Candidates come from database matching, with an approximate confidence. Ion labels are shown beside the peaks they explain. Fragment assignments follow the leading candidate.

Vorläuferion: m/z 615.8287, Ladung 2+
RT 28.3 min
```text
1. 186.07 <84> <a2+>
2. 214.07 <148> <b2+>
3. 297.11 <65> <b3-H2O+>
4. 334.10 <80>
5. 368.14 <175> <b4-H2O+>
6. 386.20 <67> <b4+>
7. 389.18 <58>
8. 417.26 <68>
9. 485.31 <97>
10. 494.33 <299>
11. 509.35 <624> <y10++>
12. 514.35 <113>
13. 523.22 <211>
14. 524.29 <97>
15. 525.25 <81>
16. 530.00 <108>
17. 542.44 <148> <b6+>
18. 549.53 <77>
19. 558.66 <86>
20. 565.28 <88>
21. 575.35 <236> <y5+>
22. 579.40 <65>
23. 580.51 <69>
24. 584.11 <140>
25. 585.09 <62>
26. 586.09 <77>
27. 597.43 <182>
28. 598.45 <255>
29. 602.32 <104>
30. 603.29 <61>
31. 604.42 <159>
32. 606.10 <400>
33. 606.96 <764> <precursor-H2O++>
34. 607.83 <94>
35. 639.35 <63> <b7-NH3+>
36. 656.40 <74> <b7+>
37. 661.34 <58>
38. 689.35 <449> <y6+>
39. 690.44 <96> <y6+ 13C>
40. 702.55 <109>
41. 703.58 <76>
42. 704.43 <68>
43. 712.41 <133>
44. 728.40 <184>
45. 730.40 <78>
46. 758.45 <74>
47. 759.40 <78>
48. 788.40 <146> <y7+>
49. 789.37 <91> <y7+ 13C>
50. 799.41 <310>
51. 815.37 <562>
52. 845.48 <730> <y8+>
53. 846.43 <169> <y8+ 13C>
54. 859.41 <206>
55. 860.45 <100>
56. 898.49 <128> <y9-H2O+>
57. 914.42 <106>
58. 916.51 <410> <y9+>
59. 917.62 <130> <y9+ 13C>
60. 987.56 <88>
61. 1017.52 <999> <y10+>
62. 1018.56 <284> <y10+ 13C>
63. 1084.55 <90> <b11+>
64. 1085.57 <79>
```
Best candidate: NVTAGVNPM[Oxidation]ALK
Confidence: firm
Also possible: n/a
Molecular formula: C52H91N15O17S
Monoisotopic mass: 1229.6438 Da
Precursor mass error: -0.8 ppm
Matched intensity: 53%
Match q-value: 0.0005
Order not fixed by the main ion series: N1-V2, P8-L11

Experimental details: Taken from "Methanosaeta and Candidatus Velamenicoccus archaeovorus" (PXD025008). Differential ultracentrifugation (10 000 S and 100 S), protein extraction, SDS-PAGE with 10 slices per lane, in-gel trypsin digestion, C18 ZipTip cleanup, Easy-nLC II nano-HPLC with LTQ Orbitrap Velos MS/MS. Recorded for this sample: run type: fraction series; organism: Methanosaeta and Candidatus Velamenicoccus archaeovorus (enrichment culture); material: cells; medium: methanogenic medium with limonene as carbon source; fraction: gel slice 10. The proteins underwent trypsin digestion. Instrument: LTQ Orbitrap Velos; fragmentation: CID. Low-resolution MS/MS; allow 0.5 m/z on fragment masses.